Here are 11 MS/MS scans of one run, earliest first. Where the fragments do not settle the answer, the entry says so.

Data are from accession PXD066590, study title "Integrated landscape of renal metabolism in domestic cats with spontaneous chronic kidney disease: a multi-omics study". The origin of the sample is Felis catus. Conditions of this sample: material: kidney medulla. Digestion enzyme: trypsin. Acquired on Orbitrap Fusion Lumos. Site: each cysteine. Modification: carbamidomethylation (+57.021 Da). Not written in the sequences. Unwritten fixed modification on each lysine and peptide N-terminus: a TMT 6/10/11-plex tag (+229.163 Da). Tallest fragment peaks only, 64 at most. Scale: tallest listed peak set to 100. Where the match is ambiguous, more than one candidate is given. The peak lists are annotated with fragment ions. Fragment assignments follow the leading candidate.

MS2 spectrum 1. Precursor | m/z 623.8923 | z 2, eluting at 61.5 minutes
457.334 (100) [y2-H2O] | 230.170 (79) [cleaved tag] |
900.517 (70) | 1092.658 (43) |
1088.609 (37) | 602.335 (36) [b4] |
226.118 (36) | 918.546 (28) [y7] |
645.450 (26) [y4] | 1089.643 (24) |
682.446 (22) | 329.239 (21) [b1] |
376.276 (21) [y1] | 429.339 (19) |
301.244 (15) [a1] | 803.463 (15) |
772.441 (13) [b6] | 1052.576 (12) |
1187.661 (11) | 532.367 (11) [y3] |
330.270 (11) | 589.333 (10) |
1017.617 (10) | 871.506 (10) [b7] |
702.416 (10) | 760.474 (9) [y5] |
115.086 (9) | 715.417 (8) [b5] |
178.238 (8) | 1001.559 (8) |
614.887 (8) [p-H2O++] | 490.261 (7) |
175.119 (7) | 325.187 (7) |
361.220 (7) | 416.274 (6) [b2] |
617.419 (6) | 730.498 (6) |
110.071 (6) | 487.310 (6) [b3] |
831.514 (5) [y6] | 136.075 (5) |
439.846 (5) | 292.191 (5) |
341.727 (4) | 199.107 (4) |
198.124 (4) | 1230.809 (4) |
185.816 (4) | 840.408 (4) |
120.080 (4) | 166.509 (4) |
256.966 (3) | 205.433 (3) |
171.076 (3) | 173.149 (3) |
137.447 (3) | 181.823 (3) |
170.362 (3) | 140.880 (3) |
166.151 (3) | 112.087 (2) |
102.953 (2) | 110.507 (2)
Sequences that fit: {"VSADLGVK": 0.99}
Monoisotopic mass: 1245.7698 Da
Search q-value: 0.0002
Protein: Sepiapterin reductase (SPR, A0ABI7XKL8)

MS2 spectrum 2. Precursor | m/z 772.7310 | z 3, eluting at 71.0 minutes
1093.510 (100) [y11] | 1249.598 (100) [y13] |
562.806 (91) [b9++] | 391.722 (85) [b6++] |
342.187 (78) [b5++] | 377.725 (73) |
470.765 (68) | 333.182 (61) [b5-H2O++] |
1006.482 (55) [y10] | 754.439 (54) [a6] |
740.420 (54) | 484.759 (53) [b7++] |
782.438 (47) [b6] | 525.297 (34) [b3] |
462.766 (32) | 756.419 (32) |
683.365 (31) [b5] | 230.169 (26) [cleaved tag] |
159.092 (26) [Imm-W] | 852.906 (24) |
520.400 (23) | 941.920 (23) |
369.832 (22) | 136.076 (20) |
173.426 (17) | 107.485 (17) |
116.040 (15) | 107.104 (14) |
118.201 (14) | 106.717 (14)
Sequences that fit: {"GTHTGVWVGVSGSEASEALSR": 0.90}
Monoisotopic mass: 2315.1709 Da
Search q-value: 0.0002
Protein: Fatty acid synthase (FASN, A0ABI7YDG3)

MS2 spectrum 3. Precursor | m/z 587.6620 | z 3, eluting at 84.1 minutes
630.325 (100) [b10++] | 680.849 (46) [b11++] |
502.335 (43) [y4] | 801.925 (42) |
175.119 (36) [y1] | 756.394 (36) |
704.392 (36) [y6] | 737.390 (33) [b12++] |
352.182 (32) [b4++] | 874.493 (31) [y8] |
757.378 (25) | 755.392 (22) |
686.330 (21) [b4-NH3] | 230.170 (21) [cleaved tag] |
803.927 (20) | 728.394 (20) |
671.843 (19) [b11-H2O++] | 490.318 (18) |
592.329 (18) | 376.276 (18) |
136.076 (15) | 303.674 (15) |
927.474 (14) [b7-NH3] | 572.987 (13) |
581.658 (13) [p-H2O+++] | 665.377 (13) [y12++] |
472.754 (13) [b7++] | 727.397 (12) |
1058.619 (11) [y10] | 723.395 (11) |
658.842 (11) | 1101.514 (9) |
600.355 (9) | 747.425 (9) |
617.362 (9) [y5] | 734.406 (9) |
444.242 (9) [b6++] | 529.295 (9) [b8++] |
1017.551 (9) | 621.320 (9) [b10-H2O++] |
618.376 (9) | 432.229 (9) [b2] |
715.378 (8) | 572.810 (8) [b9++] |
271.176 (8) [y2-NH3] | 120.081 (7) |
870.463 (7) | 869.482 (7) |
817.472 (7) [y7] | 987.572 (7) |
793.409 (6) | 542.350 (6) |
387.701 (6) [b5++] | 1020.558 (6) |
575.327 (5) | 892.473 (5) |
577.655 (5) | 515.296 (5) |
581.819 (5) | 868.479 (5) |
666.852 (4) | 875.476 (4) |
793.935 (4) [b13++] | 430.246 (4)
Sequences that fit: {"SDRDALGISDTLIR": 0.99}
Monoisotopic mass: 1759.9631 Da
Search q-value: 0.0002
Protein: Cystathionine gamma-lyase (CTH, A0ABI7Y2U1)
Probably co-isolated: AFSGYLGTDQNK [z=3] - 376.276 y1, 490.318 y2, 592.329 b4, 618.376 y3, 755.392 b5, 868.479 b6

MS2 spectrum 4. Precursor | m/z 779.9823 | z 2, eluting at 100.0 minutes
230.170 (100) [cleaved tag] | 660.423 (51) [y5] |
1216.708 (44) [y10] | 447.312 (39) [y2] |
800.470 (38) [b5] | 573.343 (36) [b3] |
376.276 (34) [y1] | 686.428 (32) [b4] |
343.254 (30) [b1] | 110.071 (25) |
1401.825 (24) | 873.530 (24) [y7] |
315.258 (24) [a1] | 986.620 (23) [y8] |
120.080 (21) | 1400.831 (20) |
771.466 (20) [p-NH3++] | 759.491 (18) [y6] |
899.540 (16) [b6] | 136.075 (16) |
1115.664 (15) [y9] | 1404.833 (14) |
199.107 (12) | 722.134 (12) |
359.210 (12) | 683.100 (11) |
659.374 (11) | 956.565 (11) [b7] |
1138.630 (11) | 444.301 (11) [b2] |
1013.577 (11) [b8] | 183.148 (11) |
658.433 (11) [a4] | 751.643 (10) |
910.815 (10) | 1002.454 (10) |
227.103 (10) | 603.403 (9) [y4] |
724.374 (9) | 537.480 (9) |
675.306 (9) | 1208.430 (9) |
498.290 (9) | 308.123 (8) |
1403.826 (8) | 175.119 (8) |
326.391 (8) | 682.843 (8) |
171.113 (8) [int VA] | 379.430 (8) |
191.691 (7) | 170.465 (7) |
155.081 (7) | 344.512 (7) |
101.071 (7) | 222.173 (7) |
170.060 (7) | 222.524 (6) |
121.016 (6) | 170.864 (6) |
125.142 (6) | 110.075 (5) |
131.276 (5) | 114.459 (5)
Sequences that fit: {"ITEINVGGVAK": 0.99}
Monoisotopic mass: 1557.9496 Da
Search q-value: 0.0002
Protein: Cordon-bleu ubiquitin-like domain-containing protein (COBLL1, A0ABI7ZK83)

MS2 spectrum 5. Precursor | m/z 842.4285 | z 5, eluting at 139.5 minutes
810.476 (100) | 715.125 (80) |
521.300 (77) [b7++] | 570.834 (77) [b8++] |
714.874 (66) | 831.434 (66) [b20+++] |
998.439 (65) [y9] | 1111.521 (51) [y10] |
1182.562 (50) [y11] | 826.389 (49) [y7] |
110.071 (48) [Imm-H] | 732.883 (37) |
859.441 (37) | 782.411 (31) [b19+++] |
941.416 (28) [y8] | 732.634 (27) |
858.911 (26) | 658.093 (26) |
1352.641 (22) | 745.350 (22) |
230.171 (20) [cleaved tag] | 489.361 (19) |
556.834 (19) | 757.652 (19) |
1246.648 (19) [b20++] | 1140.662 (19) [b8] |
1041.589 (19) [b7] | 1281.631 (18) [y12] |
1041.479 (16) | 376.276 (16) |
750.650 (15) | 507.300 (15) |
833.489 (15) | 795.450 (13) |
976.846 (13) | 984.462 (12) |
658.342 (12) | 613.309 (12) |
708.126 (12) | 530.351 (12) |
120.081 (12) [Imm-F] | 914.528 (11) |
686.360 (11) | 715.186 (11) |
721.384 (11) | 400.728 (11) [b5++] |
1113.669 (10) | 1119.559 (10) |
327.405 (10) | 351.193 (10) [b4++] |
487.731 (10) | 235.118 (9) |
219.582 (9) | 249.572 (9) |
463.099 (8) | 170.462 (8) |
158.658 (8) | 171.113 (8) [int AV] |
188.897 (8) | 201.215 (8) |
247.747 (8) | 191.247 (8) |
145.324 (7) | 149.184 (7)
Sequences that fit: {"RGEEVLQVPMSSTSPDRVFFHLNAVALGDGGLYTCR": 0.90}
Monoisotopic mass: 4207.1146 Da
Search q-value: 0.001
Protein: Ig-like domain-containing protein (A1BG, A0ABI8APP3)

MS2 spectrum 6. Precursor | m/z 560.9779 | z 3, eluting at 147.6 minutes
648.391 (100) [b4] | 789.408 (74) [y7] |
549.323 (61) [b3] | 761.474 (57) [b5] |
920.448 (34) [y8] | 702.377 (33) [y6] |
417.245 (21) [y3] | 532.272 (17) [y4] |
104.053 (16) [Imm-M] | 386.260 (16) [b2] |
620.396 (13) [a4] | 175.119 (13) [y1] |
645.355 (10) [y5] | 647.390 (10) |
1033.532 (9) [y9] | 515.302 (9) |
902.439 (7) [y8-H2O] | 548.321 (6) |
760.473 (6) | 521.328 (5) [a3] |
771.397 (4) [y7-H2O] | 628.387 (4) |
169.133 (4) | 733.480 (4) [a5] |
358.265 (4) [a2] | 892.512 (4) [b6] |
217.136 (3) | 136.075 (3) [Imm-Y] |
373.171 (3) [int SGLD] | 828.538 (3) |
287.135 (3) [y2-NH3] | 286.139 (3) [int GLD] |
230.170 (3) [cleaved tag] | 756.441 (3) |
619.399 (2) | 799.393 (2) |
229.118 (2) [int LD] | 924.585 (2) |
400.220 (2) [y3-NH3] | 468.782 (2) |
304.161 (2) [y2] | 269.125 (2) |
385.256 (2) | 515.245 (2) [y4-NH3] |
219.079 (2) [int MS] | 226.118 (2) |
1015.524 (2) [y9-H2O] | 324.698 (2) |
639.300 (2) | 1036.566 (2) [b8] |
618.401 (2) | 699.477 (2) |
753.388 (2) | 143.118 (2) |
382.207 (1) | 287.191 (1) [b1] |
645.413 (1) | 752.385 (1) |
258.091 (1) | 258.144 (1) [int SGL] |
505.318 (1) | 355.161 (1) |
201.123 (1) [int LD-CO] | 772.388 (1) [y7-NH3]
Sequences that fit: {"GVYVLMSGLDLER": 0.99}
Monoisotopic mass: 1679.9119 Da
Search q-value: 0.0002
Protein: Isovaleryl-CoA dehydrogenase, mitochondrial (IVD, A0ABI7Y7Z3)

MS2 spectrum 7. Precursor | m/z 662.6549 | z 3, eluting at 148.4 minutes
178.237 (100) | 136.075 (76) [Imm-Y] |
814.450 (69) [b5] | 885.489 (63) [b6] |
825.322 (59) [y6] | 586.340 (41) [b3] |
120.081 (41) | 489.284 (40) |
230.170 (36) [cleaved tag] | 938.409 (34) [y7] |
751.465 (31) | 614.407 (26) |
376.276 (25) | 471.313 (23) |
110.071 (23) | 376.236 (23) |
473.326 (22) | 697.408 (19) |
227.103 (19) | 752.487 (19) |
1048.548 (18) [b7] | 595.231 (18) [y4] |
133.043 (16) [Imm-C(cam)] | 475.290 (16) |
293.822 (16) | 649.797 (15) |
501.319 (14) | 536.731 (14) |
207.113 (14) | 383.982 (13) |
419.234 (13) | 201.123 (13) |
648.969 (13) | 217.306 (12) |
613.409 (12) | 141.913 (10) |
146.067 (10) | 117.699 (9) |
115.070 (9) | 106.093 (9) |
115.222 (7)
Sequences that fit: {"LNEIDAYLTECMER": 0.90}
Monoisotopic mass: 1984.9437 Da
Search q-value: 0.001
Protein: Ectonucleoside triphosphate diphosphohydrolase 1 (ENTPD1, A0ABI7WXF9)

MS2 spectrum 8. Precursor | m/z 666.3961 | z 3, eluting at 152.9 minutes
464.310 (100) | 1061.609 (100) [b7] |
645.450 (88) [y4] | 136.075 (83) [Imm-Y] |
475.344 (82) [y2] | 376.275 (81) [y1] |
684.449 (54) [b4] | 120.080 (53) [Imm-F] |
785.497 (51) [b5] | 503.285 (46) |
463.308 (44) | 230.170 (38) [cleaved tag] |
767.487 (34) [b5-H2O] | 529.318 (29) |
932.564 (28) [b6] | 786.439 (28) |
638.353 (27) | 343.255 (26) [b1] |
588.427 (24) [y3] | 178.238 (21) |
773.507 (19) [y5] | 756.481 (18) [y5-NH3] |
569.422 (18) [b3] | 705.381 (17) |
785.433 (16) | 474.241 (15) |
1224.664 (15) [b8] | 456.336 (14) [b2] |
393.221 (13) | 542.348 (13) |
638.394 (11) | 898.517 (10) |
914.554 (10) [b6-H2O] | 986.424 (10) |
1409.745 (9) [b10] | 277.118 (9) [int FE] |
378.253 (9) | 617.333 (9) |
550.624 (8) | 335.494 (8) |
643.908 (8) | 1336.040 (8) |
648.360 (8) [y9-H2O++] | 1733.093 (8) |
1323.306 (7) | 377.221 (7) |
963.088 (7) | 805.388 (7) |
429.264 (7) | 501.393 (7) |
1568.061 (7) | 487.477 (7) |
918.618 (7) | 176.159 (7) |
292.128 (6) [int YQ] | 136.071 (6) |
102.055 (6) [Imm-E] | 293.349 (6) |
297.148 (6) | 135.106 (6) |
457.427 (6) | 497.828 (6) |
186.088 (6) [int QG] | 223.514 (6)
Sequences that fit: {"LLLDTFEYQGLVK": 0.99}
Monoisotopic mass: 1996.1651 Da
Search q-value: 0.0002
Protein: CENP-V/GFA domain-containing protein (A0ABI7ZC45)
Probably co-isolated: QALQDLLSEYMGNAGR [z=3] - 429.264 b2, 474.241 y5, 542.348 b3, 785.433 b5, 898.517 b6

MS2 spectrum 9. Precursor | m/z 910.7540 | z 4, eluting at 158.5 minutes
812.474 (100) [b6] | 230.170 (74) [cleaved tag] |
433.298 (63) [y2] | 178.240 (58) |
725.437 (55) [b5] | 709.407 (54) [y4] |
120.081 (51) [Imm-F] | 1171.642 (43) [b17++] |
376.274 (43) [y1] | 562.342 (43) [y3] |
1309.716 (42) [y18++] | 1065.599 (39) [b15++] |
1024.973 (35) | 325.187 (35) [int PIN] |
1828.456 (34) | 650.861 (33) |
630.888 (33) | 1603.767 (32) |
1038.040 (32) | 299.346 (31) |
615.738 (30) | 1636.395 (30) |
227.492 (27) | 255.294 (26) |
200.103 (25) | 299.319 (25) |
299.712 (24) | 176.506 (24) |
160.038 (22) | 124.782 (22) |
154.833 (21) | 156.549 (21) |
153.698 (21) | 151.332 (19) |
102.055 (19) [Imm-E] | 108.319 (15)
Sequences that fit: {"LPADVSPINYSLCLKPDLLDFTFEGK": 0.90}
Monoisotopic mass: 3638.9878 Da
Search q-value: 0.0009
Protein: Aminopeptidase (NPEPPS, A0ABI7XWW4)

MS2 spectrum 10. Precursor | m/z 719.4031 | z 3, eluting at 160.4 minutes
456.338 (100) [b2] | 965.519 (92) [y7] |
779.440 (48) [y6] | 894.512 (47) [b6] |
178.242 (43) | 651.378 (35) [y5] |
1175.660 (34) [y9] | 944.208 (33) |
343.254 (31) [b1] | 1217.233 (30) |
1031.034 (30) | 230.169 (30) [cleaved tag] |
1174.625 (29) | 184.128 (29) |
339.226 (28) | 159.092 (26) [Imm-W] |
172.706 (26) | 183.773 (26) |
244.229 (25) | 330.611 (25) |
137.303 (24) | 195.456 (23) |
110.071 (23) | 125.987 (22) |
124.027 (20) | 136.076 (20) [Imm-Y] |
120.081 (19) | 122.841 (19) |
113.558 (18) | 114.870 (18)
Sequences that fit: {"LLPPEDSPLWQYLLSR": 0.90}
Monoisotopic mass: 2155.1880 Da
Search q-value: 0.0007
Protein: Catechol-O-methyltransferase domain containing 1 (COMTD1, A0ABI7ZHH1)

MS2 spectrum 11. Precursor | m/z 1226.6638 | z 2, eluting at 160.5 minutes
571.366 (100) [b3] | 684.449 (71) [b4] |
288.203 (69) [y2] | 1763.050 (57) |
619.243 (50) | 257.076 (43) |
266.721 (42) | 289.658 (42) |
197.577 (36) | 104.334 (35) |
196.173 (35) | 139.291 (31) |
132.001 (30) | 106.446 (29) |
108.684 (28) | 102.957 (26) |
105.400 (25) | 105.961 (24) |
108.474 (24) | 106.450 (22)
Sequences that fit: {"DLLLPDMLLAPSTPDEVDLR": 0.60, "something unlisted": 0.40}